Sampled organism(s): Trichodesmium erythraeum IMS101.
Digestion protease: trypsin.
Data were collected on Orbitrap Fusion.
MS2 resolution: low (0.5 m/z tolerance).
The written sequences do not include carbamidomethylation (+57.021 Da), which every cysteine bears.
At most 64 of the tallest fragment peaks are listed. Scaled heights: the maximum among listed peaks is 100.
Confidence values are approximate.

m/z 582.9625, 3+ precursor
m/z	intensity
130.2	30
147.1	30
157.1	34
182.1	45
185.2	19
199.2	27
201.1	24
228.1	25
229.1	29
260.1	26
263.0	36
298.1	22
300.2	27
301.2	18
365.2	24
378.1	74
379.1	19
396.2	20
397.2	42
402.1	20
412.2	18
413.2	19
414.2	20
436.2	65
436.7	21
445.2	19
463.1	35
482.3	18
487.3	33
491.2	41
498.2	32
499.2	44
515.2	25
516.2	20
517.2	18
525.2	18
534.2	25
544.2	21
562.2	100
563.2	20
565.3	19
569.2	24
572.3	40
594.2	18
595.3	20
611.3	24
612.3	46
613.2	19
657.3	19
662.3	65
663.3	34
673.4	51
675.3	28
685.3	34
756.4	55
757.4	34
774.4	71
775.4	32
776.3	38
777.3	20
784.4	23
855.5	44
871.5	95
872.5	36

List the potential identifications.
DM(ox)DLALNSPTWNLIK [almost certain]

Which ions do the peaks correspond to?
147.1 y1
260.1 y2
487.3 y4
673.4 y5
774.4 y6
871.5 y7
436.2 y7++
685.3 y12++
263.0 b2
378.1 b3
491.2 b4
562.2 b5
675.3 b6
544.2 b5-H2O
657.3 b6-H2O
534.2 a5
379.1 b3 M+1
563.2 b5 M+1
775.4 y6 M+1
872.5 y7 M+1

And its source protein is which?
Nitrogenase protein alpha chain (nifD, O84929), residues 464 to 478.

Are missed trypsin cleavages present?
Missed cleavages: none.

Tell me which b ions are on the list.
b2, b3, b4, b5 and b6.